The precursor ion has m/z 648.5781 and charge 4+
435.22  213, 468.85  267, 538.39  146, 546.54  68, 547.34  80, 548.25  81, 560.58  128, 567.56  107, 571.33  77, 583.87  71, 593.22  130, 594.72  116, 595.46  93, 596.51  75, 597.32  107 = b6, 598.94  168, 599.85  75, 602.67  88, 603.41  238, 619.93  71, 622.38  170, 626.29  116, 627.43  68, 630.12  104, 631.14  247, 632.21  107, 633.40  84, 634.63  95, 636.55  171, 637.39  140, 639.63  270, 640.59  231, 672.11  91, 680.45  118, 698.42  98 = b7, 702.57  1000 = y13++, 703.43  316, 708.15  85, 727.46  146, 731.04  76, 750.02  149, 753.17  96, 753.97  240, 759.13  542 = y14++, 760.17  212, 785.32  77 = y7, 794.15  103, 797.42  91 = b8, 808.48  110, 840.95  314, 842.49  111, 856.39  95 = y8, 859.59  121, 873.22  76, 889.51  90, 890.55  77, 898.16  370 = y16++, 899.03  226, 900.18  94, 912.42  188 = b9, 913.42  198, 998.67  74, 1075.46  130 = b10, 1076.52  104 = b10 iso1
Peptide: APVDDVTVDYLTPLHVAAHC(cam)GNVK
Probability: 0.99
Formula: C114H179N31O36S
Protein: Ankyrin-2 (CGI_10019530, K1Q086)
Protein positions: 357-380
Precursor neutral mass: 2590.283 Da
Stretches of unproven order: A1-V6, T12-V16, A18-K24

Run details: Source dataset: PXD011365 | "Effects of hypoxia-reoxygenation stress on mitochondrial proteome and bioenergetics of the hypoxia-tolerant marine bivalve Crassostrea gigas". The sample analysed here came from Magallana gigas. The sample: material: gill mitochondria; extract: phosphoprotein-enriched mitochondrial proteins. Proteolysis: trypsin. Fragment m/z values are accurate only to about 0.5.